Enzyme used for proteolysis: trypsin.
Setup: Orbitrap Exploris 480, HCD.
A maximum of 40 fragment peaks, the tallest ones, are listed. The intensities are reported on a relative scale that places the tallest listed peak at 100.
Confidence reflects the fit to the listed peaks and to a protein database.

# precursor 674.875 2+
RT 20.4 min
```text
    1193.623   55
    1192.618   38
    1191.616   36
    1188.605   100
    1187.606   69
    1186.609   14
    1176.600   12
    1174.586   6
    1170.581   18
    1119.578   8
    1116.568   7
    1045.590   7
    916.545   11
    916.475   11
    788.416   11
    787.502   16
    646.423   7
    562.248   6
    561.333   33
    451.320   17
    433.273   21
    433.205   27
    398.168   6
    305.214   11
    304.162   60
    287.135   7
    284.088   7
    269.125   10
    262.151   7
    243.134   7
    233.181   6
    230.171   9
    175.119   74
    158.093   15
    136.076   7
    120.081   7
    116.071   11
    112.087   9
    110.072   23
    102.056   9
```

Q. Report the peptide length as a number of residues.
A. 8 residues.

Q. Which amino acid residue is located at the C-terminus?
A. Residue: arginine (R).

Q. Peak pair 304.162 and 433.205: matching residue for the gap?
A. Spacing 129.043 -> glutamate (E), residue mass 129.043.

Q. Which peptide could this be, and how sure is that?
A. (tmtpro)-QQLLEEER
Est. probability: 99%
Competing matches: none

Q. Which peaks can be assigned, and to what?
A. y1 = 175.119, y2 = 304.162, b2 = 561.333, y3 = 433.205, b1 = 433.273, b4 = 787.502, y1-NH3 = 158.093, y6 = 788.416, intact tag = 305.214, b5 = 916.545, y7 = 916.475, imm(R-NH3) = 112.087, imm(E) = 102.056, b6 = 1045.590, a3 = 646.423, y2-NH3 = 287.135, y4 = 562.248